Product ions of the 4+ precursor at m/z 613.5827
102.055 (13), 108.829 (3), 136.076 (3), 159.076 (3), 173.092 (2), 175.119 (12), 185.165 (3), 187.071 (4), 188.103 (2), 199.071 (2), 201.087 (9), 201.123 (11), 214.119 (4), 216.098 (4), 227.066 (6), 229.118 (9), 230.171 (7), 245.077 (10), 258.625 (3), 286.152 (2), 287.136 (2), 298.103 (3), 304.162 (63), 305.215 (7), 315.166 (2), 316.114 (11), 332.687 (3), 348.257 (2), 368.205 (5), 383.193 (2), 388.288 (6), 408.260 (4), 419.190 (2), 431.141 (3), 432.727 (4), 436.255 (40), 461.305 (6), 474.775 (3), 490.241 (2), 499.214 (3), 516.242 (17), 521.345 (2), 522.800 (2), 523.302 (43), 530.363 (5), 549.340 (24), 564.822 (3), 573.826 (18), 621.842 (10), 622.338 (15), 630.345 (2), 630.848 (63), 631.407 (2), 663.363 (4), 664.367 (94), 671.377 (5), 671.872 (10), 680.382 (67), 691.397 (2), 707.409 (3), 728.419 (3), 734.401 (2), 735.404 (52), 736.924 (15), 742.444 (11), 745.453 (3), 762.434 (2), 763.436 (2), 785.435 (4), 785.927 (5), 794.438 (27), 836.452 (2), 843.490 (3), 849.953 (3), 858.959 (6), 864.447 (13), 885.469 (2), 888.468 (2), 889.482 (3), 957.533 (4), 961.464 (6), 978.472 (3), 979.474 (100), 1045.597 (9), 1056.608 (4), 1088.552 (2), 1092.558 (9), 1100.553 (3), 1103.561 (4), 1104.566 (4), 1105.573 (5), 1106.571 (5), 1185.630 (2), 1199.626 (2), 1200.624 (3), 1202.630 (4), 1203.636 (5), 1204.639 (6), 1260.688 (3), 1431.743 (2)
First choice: (tmtpro)-MLDAEDIVNTPK(tmtpro)PDER
Confidence in the match: 0.99
Modified residues: a TMTpro tag on the N-terminus and a TMTpro tag on K12
Elemental formula: C93[13C]14H177N23[15N]4O35S
Calculated mass: 2450.2972 Da
Error: +1.8 ppm
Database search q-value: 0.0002
Matched peaks: 102.055 immonium E, 159.076 internal-DA-CO, 173.092 internal-AE-CO, 175.119 y1, 187.071 internal-DA, 188.103 internal-NT-CO, 201.087 internal-AE, 201.123 internal-LD-CO, 214.119 internal-VN, 216.098 internal-NT, 227.066 internal-ED-H2O, 229.118 internal-LD, 245.077 internal-ED, 258.625 y4^2, 286.152 y2-H2O, 287.136 y2-NH3, 298.103 internal-DAE-H2O, 304.162 y2, 305.215 cleaved tag, 315.166 internal-VNT, 316.114 internal-DAE, 408.260 a1, 419.190 y3, 431.141 internal-DAED, 436.255 b1, 474.775 y5^2, 499.214 y4-NH3, 516.242 y4, 521.345 a2, 523.302 y6^2, 530.363 internal-PK(tmtpro), 549.340 b2, 564.822 y7-H2O^2, 573.826 y7^2, 621.842 y8-H2O^2, 622.338 y8-NH3^2, 630.848 y8^2, 631.407 internal-TPK(tmtpro), 664.367 b3, 671.377 y9-H2O^2, 671.872 y9-NH3^2, 680.382 y9^2, 707.409 a4, 735.404 b4, 736.924 y10^2, 742.444 internal-PK(tmtpro)PD, 745.453 internal-NTPK(tmtpro), 785.435 y11-H2O^2, 785.927 y11-NH3^2, 794.438 y11^2, 836.452 a5, 849.953 y12-H2O^2, 858.959 y12^2, 864.447 b5, 885.469 y13-H2O^2, 961.464 b6-H2O, 979.474 b6, 1045.597 y6, 1092.558 b7, 1260.688 y8

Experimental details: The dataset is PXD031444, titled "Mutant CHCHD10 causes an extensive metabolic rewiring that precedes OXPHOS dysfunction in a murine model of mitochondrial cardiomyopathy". Sample species: Mus musculus. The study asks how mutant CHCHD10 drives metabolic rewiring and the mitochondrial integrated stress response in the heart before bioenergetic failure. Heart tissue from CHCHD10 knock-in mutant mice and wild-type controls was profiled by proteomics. Sample details: material: heart. Proteins were proteolysed with trypsin. Fragmentation was carried out by HCD, with Orbitrap Fusion Lumos as the instrument.